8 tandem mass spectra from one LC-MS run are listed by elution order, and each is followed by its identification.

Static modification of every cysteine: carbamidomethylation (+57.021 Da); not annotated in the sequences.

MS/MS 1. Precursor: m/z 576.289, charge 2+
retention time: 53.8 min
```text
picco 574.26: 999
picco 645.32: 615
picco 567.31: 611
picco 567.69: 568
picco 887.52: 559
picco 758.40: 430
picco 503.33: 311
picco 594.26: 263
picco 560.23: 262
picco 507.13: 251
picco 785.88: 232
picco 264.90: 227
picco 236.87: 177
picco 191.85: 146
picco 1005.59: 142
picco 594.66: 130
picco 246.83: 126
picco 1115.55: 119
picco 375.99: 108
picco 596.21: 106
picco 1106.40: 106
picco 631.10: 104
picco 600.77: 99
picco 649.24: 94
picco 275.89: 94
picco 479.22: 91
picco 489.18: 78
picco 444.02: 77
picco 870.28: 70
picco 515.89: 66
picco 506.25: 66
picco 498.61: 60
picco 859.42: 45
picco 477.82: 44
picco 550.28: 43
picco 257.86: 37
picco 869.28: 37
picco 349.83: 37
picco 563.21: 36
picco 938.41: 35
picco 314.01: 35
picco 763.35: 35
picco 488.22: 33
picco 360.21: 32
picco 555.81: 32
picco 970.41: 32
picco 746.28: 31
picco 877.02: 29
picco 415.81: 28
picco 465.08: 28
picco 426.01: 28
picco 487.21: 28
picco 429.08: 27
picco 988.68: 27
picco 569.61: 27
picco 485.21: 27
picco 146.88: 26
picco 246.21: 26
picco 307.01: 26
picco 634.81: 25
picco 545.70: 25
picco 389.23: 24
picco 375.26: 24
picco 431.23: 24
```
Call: YTELAANIEK, firm
Calculated mass: 1150.5870 Da; Matched intensity: 65%; Bonds covered: 8 of 9
What each peak is:
```text
picco 574.26: 999 y5
picco 645.32: 615 y6
picco 567.31: 611 precursor-H2O++
picco 567.69: 568 ?
picco 887.52: 559 y8
picco 758.40: 430 y7
picco 503.33: 311 y4
picco 594.26: 263 ?
picco 560.23: 262 b5-H2O
picco 507.13: 251 b4
picco 785.88: 232 ?
picco 264.90: 227 b2
picco 236.87: 177 a2
picco 191.85: 146 ?
picco 1005.59: 142 b9
picco 594.66: 130 ?
picco 246.83: 126 ?
picco 1115.55: 119 ?
picco 375.99: 108 b3-H2O
picco 596.21: 106 ?
picco 1106.40: 106 ?
picco 631.10: 104 b6-H2O
picco 600.77: 99 ?
picco 649.24: 94 b6
picco 275.89: 94 y2
picco 479.22: 91 a4
picco 489.18: 78 b4-H2O
picco 444.02: 77 ?
picco 870.28: 70 ?
picco 515.89: 66 ?
picco 506.25: 66 ?
picco 498.61: 60 ?
picco 859.42: 45 b8-NH3
picco 477.82: 44 ?
picco 550.28: 43 a5
picco 257.86: 37 ?
picco 869.28: 37 y8-H2O
picco 349.83: 37 ?
picco 563.21: 36 ?
picco 938.41: 35 ?
picco 314.01: 35 ?
picco 763.35: 35 b7
picco 488.22: 33 ?
picco 360.21: 32 ?
picco 555.81: 32 ?
picco 970.41: 32 y9-H2O
picco 746.28: 31 b7-NH3
picco 877.02: 29 ?
picco 415.81: 28 ?
picco 465.08: 28 ?
picco 426.01: 28 ?
picco 487.21: 28 ?
picco 429.08: 27 ?
picco 988.68: 27 ?
picco 569.61: 27 ?
picco 485.21: 27 y4-H2O
picco 146.88: 26 y1
picco 246.21: 26 ?
picco 307.01: 26 ?
picco 634.81: 25 ?
picco 545.70: 25 ?
picco 389.23: 24 y3
picco 375.26: 24 ?
picco 431.23: 24 ?
```

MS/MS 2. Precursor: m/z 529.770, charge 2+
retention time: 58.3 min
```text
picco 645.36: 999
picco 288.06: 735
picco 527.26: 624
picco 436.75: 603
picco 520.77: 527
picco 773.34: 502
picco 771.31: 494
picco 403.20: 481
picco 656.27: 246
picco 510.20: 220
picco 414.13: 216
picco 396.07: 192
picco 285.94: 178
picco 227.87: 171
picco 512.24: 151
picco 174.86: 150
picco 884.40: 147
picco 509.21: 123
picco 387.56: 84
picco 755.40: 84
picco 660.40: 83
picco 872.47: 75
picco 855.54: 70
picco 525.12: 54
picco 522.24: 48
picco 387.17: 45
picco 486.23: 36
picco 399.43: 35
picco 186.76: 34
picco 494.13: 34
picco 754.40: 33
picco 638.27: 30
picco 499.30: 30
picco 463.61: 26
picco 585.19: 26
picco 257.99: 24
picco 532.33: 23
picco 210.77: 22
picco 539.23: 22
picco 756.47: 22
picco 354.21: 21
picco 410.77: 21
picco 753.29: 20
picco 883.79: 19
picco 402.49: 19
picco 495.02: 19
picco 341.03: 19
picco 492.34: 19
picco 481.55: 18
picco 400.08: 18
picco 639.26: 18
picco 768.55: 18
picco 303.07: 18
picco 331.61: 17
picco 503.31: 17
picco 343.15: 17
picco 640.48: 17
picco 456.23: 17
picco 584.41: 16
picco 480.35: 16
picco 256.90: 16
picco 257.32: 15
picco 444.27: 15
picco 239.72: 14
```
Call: ADVQIEDIR, firm
Calculated mass: 1057.5404 Da; Matched intensity: 83%; Bonds covered: 8 of 8
What each peak is:
```text
picco 645.36: 999 y5
picco 288.06: 735 y2
picco 527.26: 624 b5
picco 436.75: 603 y7++
picco 520.77: 527 precursor-H2O++
picco 773.34: 502 y6
picco 771.31: 494 b7
picco 403.20: 481 y3
picco 656.27: 246 b6
picco 510.20: 220 b5-NH3
picco 414.13: 216 b4
picco 396.07: 192 b4-H2O
picco 285.94: 178 b3
picco 227.87: 171 ?
picco 512.24: 151 ?
picco 174.86: 150 ?
picco 884.40: 147 b8
picco 509.21: 123 b5-H2O
picco 387.56: 84 y6++
picco 755.40: 84 y6-H2O
picco 660.40: 83 ?
picco 872.47: 75 y7
picco 855.54: 70 ?
picco 525.12: 54 ?
picco 522.24: 48 ?
picco 387.17: 45 ?
picco 486.23: 36 ?
picco 399.43: 35 ?
picco 186.76: 34 ?
picco 494.13: 34 y8++
picco 754.40: 33 b7-NH3
picco 638.27: 30 b6-H2O
picco 499.30: 30 a5
picco 463.61: 26 ?
picco 585.19: 26 ?
picco 257.99: 24 ?
picco 532.33: 23 y4
picco 210.77: 22 ?
picco 539.23: 22 ?
picco 756.47: 22 y6-H2O iso1
picco 354.21: 21 ?
picco 410.77: 21 ?
picco 753.29: 20 ?
picco 883.79: 19 ?
picco 402.49: 19 ?
picco 495.02: 19 ?
picco 341.03: 19 ?
picco 492.34: 19 ?
picco 481.55: 18 ?
picco 400.08: 18 ?
picco 639.26: 18 ?
picco 768.55: 18 ?
picco 303.07: 18 ?
picco 331.61: 17 ?
picco 503.31: 17 ?
picco 343.15: 17 ?
picco 640.48: 17 ?
picco 456.23: 17 ?
picco 584.41: 16 ?
picco 480.35: 16 ?
picco 256.90: 16 ?
picco 257.32: 15 ?
picco 444.27: 15 ?
picco 239.72: 14 ?
```

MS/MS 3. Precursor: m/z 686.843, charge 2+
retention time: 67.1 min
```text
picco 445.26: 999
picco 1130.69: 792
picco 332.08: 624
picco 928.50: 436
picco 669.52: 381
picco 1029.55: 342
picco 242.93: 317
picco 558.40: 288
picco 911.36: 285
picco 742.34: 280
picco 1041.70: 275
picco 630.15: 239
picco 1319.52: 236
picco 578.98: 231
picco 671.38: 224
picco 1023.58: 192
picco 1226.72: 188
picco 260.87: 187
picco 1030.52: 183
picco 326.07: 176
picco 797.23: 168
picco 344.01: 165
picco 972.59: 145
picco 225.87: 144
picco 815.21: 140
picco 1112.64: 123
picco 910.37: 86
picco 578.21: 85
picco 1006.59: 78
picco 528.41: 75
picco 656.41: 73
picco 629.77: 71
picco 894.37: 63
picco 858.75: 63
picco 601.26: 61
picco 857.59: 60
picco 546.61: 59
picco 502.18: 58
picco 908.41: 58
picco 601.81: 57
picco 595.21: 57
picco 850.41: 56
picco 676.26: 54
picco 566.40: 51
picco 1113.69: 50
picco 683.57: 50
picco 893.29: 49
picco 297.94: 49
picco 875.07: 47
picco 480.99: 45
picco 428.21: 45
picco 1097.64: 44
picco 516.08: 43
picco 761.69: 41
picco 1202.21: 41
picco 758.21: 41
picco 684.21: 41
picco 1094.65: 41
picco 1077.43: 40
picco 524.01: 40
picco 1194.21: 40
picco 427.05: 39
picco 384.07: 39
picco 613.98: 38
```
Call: NGATGDDALILANK, firm
Calculated mass: 1371.6994 Da; Matched intensity: 74%; Bonds covered: 12 of 13
What each peak is:
```text
picco 445.26: 999 y4
picco 1130.69: 792 y11
picco 332.08: 624 y3
picco 928.50: 436 b10
picco 669.52: 381 ?
picco 1029.55: 342 y10
picco 242.93: 317 b3
picco 558.40: 288 y5
picco 911.36: 285 b10-NH3
picco 742.34: 280 y7
picco 1041.70: 275 b11
picco 630.15: 239 y13++
picco 1319.52: 236 ?
picco 578.98: 231 ?
picco 671.38: 224 y6
picco 1023.58: 192 b11-H2O
picco 1226.72: 188 b13
picco 260.87: 187 y2
picco 1030.52: 183 y10 iso1
picco 326.07: 176 b4-H2O
picco 797.23: 168 b9-H2O
picco 344.01: 165 b4
picco 972.59: 145 y9
picco 225.87: 144 b3-NH3
picco 815.21: 140 b9
picco 1112.64: 123 b12
picco 910.37: 86 b10-H2O
picco 578.21: 85 ?
picco 1006.59: 78 ?
picco 528.41: 75 ?
picco 656.41: 73 ?
picco 629.77: 71 ?
picco 894.37: 63 ?
picco 858.75: 63 ?
picco 601.26: 61 ?
picco 857.59: 60 y8
picco 546.61: 59 ?
picco 502.18: 58 ?
picco 908.41: 58 ?
picco 601.81: 57 ?
picco 595.21: 57 ?
picco 850.41: 56 ?
picco 676.26: 54 ?
picco 566.40: 51 ?
picco 1113.69: 50 ?
picco 683.57: 50 ?
picco 893.29: 49 ?
picco 297.94: 49 ?
picco 875.07: 47 ?
picco 480.99: 45 ?
picco 428.21: 45 y4-NH3
picco 1097.64: 44 ?
picco 516.08: 43 b6
picco 761.69: 41 ?
picco 1202.21: 41 ?
picco 758.21: 41 ?
picco 684.21: 41 b8-H2O
picco 1094.65: 41 b12-H2O
picco 1077.43: 40 ?
picco 524.01: 40 ?
picco 1194.21: 40 ?
picco 427.05: 39 ?
picco 384.07: 39 b5-NH3
picco 613.98: 38 ?
```

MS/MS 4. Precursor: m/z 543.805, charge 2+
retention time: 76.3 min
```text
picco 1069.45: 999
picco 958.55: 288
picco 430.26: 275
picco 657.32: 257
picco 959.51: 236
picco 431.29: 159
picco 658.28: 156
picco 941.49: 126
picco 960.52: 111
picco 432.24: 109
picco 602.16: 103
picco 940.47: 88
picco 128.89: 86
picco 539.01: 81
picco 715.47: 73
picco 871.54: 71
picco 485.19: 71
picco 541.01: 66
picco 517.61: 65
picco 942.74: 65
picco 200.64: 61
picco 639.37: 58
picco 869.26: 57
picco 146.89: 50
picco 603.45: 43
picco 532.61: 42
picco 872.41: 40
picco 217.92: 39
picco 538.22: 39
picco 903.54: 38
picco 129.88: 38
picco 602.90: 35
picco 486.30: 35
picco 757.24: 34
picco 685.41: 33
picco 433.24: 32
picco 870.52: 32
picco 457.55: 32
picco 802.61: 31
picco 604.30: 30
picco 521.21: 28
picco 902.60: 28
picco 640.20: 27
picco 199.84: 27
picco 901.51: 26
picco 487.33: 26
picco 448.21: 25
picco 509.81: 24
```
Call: KGWLGDVLAK, firm
Calculated mass: 1085.6233 Da; Matched intensity: 36%; Bonds covered: 7 of 9
What each peak is:
```text
picco 1069.45: 999 ?
picco 958.55: 288 y9
picco 430.26: 275 y4
picco 657.32: 257 b6
picco 959.51: 236 ?
picco 431.29: 159 ?
picco 658.28: 156 ?
picco 941.49: 126 y9-NH3
picco 960.52: 111 ?
picco 432.24: 109 ?
picco 602.16: 103 y6
picco 940.47: 88 b9
picco 128.89: 86 y1-H2O
picco 539.01: 81 ?
picco 715.47: 73 y7
picco 871.54: 71 ?
picco 485.19: 71 b4
picco 541.01: 66 ?
picco 517.61: 65 ?
picco 942.74: 65 ?
picco 200.64: 61 ?
picco 639.37: 58 b6-H2O
picco 869.26: 57 b8
picco 146.89: 50 y1
picco 603.45: 43 ?
picco 532.61: 42 ?
picco 872.41: 40 ?
picco 217.92: 39 y2
picco 538.22: 39 ?
picco 903.54: 38 ?
picco 129.88: 38 ?
picco 602.90: 35 ?
picco 486.30: 35 ?
picco 757.24: 34 ?
picco 685.41: 33 ?
picco 433.24: 32 ?
picco 870.52: 32 ?
picco 457.55: 32 ?
picco 802.61: 31 ?
picco 604.30: 30 ?
picco 521.21: 28 ?
picco 902.60: 28 ?
picco 640.20: 27 ?
picco 199.84: 27 ?
picco 901.51: 26 y8
picco 487.33: 26 ?
picco 448.21: 25 ?
picco 509.81: 24 ?
```

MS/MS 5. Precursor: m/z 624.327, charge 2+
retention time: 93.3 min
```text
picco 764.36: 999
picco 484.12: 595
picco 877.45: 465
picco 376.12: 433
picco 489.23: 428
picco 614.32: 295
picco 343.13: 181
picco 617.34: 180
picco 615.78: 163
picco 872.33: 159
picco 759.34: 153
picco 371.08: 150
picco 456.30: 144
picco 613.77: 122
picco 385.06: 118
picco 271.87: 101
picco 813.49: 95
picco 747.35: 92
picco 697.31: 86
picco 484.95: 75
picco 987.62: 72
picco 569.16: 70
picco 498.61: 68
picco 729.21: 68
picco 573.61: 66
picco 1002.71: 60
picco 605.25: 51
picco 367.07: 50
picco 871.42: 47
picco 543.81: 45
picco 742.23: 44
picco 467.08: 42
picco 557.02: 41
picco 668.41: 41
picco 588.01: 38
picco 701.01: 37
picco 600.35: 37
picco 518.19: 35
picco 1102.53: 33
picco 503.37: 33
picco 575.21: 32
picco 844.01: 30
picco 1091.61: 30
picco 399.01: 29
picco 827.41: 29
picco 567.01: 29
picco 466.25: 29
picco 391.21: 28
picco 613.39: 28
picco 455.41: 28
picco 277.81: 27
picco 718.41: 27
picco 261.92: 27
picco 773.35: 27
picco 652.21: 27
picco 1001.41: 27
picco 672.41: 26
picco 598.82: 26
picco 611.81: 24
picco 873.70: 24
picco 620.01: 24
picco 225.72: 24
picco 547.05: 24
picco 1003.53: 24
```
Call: VGDVIFQINDK, firm
Calculated mass: 1246.6558 Da; Matched intensity: 64%; Bonds covered: 7 of 10
What each peak is:
```text
picco 764.36: 999 y6
picco 484.12: 595 b5
picco 877.45: 465 y7
picco 376.12: 433 y3
picco 489.23: 428 y4
picco 614.32: 295 ?
picco 343.13: 181 a4
picco 617.34: 180 y5
picco 615.78: 163 ?
picco 872.33: 159 b8
picco 759.34: 153 b7
picco 371.08: 150 b4
picco 456.30: 144 a5
picco 613.77: 122 ?
picco 385.06: 118 ?
picco 271.87: 101 b3
picco 813.49: 95 ?
picco 747.35: 92 y6-NH3
picco 697.31: 86 ?
picco 484.95: 75 b5 iso1
picco 987.62: 72 ?
picco 569.16: 70 ?
picco 498.61: 68 ?
picco 729.21: 68 ?
picco 573.61: 66 ?
picco 1002.71: 60 ?
picco 605.25: 51 ?
picco 367.07: 50 ?
picco 871.42: 47 ?
picco 543.81: 45 ?
picco 742.23: 44 b7-NH3
picco 467.08: 42 ?
picco 557.02: 41 ?
picco 668.41: 41 ?
picco 588.01: 38 ?
picco 701.01: 37 ?
picco 600.35: 37 ?
picco 518.19: 35 ?
picco 1102.53: 33 ?
picco 503.37: 33 ?
picco 575.21: 32 ?
picco 844.01: 30 ?
picco 1091.61: 30 y9
picco 399.01: 29 ?
picco 827.41: 29 ?
picco 567.01: 29 ?
picco 466.25: 29 b5-H2O
picco 391.21: 28 ?
picco 613.39: 28 ?
picco 455.41: 28 ?
picco 277.81: 27 ?
picco 718.41: 27 ?
picco 261.92: 27 ?
picco 773.35: 27 ?
picco 652.21: 27 ?
picco 1001.41: 27 ?
picco 672.41: 26 ?
picco 598.82: 26 ?
picco 611.81: 24 ?
picco 873.70: 24 ?
picco 620.01: 24 ?
picco 225.72: 24 ?
picco 547.05: 24 ?
picco 1003.53: 24 ?
```

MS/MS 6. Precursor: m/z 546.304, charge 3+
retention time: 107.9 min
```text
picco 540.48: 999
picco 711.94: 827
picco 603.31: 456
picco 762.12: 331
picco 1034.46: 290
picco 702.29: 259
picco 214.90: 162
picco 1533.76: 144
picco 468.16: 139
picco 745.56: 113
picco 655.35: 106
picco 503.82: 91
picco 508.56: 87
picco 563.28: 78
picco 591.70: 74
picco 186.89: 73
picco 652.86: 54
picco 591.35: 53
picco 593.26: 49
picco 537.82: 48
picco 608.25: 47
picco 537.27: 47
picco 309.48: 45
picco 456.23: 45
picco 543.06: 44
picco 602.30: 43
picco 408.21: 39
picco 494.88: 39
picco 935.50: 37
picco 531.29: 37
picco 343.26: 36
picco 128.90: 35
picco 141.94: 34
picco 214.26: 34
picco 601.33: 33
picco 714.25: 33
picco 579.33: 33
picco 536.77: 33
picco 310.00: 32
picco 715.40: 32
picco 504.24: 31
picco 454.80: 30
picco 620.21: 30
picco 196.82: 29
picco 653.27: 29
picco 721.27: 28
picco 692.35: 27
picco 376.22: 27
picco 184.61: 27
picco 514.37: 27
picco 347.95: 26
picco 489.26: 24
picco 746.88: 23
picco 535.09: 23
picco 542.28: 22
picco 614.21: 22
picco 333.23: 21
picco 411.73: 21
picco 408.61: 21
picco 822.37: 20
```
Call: ITLKPGPDLVGNVWK, firm
Calculated mass: 1635.9348 Da; Matched intensity: 73%; Bonds covered: 10 of 14
What each peak is:
```text
picco 540.48: 999 precursor-H2O+++
picco 711.94: 827 y13++
picco 603.31: 456 y5 or b12++
picco 762.12: 331 y14++
picco 1034.46: 290 b10
picco 702.29: 259 y6
picco 214.90: 162 b2
picco 1533.76: 144 ?
picco 468.16: 139 b9++
picco 745.56: 113 b14++
picco 655.35: 106 y12++
picco 503.82: 91 ?
picco 508.56: 87 y14+++ or b10-H2O++
picco 563.28: 78 ?
picco 591.70: 74 ?
picco 186.89: 73 ?
picco 652.86: 54 b13++
picco 591.35: 53 y11++
picco 593.26: 49 b6-NH3
picco 537.82: 48 ?
picco 608.25: 47 ?
picco 537.27: 47 b11-H2O++
picco 309.48: 45 ?
picco 456.23: 45 b4
picco 543.06: 44 ?
picco 602.30: 43 ?
picco 408.21: 39 y7++
picco 494.88: 39 ?
picco 935.50: 37 b9
picco 531.29: 37 ?
picco 343.26: 36 ?
picco 128.90: 35 ?
picco 141.94: 34 ?
picco 214.26: 34 ?
picco 601.33: 33 ?
picco 714.25: 33 ?
picco 579.33: 33 ?
picco 536.77: 33 ?
picco 310.00: 32 ?
picco 715.40: 32 ?
picco 504.24: 31 ?
picco 454.80: 30 ?
picco 620.21: 30 ?
picco 196.82: 29 ?
picco 653.27: 29 ?
picco 721.27: 28 ?
picco 692.35: 27 ?
picco 376.22: 27 ?
picco 184.61: 27 ?
picco 514.37: 27 y9++
picco 347.95: 26 ?
picco 489.26: 24 ?
picco 746.88: 23 ?
picco 535.09: 23 ?
picco 542.28: 22 ?
picco 614.21: 22 ?
picco 333.23: 21 y2
picco 411.73: 21 b8++
picco 408.61: 21 ?
picco 822.37: 20 b8
```

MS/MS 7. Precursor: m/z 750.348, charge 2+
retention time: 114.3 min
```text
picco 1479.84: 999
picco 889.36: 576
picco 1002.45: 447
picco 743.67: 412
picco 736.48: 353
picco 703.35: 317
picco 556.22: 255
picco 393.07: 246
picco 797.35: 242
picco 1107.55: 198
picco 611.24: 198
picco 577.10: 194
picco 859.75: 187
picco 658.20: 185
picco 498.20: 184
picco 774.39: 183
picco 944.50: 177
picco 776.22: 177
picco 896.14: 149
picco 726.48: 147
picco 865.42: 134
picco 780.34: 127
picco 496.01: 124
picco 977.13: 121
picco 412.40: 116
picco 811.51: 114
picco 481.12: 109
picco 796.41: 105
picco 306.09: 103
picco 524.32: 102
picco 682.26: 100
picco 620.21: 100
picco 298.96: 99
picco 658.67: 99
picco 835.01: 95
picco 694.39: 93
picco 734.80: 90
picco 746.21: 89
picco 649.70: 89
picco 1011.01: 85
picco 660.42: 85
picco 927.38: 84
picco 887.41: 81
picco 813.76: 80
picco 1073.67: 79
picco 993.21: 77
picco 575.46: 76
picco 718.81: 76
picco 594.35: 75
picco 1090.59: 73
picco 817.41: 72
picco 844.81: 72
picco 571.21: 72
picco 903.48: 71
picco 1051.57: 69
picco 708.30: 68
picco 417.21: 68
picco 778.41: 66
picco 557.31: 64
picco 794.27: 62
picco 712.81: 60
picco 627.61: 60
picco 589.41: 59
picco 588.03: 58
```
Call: LAQNAIDAFYSMR, firm
Calculated mass: 1498.7238 Da; Matched intensity: 42%; Bonds covered: 9 of 12
What each peak is:
```text
picco 1479.84: 999 ?
picco 889.36: 576 y7
picco 1002.45: 447 y8
picco 743.67: 412 ?
picco 736.48: 353 ?
picco 703.35: 317 y5
picco 556.22: 255 y4
picco 393.07: 246 y3
picco 797.35: 242 b8
picco 1107.55: 198 b10
picco 611.24: 198 b6
picco 577.10: 194 ?
picco 859.75: 187 ?
picco 658.20: 185 y11++
picco 498.20: 184 b5
picco 774.39: 183 y6
picco 944.50: 177 b9
picco 776.22: 177 ?
picco 896.14: 149 ?
picco 726.48: 147 b7
picco 865.42: 134 ?
picco 780.34: 127 b8-NH3
picco 496.01: 124 ?
picco 977.13: 121 ?
picco 412.40: 116 ?
picco 811.51: 114 ?
picco 481.12: 109 b5-NH3
picco 796.41: 105 ?
picco 306.09: 103 y2
picco 524.32: 102 ?
picco 682.26: 100 ?
picco 620.21: 100 ?
picco 298.96: 99 ?
picco 658.67: 99 ?
picco 835.01: 95 ?
picco 694.39: 93 ?
picco 734.80: 90 ?
picco 746.21: 89 ?
picco 649.70: 89 ?
picco 1011.01: 85 ?
picco 660.42: 85 ?
picco 927.38: 84 b9-NH3
picco 887.41: 81 ?
picco 813.76: 80 ?
picco 1073.67: 79 y9
picco 993.21: 77 ?
picco 575.46: 76 ?
picco 718.81: 76 ?
picco 594.35: 75 ?
picco 1090.59: 73 b10-NH3
picco 817.41: 72 ?
picco 844.81: 72 ?
picco 571.21: 72 ?
picco 903.48: 71 ?
picco 1051.57: 69 ?
picco 708.30: 68 b7-H2O
picco 417.21: 68 ?
picco 778.41: 66 ?
picco 557.31: 64 y4 iso1
picco 794.27: 62 ?
picco 712.81: 60 ?
picco 627.61: 60 ?
picco 589.41: 59 ?
picco 588.03: 58 ?
```

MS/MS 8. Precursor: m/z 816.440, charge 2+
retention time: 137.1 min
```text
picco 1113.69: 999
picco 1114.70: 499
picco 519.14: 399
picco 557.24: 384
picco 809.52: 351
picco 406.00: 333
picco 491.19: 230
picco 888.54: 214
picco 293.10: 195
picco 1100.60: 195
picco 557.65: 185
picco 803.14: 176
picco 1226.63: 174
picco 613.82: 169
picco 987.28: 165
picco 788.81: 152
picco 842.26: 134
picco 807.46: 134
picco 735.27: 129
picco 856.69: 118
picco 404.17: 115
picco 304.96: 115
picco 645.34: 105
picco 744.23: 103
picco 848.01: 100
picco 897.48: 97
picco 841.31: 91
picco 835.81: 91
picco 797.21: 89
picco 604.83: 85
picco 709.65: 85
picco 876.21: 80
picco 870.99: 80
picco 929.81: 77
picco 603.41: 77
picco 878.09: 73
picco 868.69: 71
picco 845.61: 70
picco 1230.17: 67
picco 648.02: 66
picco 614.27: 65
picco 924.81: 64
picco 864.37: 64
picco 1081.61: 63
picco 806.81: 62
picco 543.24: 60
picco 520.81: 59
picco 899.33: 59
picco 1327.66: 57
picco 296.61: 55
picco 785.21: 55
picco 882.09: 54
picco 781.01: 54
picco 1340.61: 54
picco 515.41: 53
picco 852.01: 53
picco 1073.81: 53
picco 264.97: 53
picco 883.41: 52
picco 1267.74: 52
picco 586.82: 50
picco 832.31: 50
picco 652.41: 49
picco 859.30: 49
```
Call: YEIIPQGWLQVSAK, firm
Calculated mass: 1630.8719 Da; Matched intensity: 58%; Bonds covered: 9 of 13
What each peak is:
```text
picco 1113.69: 999 y10
picco 1114.70: 499 y10 iso1
picco 519.14: 399 b4
picco 557.24: 384 y10++
picco 809.52: 351 ?
picco 406.00: 333 b3
picco 491.19: 230 a4
picco 888.54: 214 y8
picco 293.10: 195 b2
picco 1100.60: 195 b9
picco 557.65: 185 ?
picco 803.14: 176 ?
picco 1226.63: 174 y11
picco 613.82: 169 y11++
picco 987.28: 165 b8
picco 788.81: 152 ?
picco 842.26: 134 ?
picco 807.46: 134 precursor-H2O++
picco 735.27: 129 y13++
picco 856.69: 118 ?
picco 404.17: 115 y4
picco 304.96: 115 y3
picco 645.34: 105 y6
picco 744.23: 103 b6
picco 848.01: 100 ?
picco 897.48: 97 ?
picco 841.31: 91 ?
picco 835.81: 91 ?
picco 797.21: 89 ?
picco 604.83: 85 y11-H2O++
picco 709.65: 85 ?
picco 876.21: 80 ?
picco 870.99: 80 ?
picco 929.81: 77 ?
picco 603.41: 77 ?
picco 878.09: 73 ?
picco 868.69: 71 ?
picco 845.61: 70 ?
picco 1230.17: 67 ?
picco 648.02: 66 ?
picco 614.27: 65 ?
picco 924.81: 64 ?
picco 864.37: 64 ?
picco 1081.61: 63 ?
picco 806.81: 62 ?
picco 543.24: 60 ?
picco 520.81: 59 ?
picco 899.33: 59 ?
picco 1327.66: 57 b11
picco 296.61: 55 ?
picco 785.21: 55 ?
picco 882.09: 54 ?
picco 781.01: 54 ?
picco 1340.61: 54 ?
picco 515.41: 53 ?
picco 852.01: 53 ?
picco 1073.81: 53 ?
picco 264.97: 53 a2
picco 883.41: 52 ?
picco 1267.74: 52 ?
picco 586.82: 50 ?
picco 832.31: 50 ?
picco 652.41: 49 ?
picco 859.30: 49 ?
```

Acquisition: Source species: Desulfobacula toluolica Tol2. Recorded for this sample: strain: Tol2; material: cells. Proteins were proteolysed with trypsin. Acquired on Bruker Daltonics amaZon series. Low-resolution MS/MS; allow 0.5 m/z on fragment masses.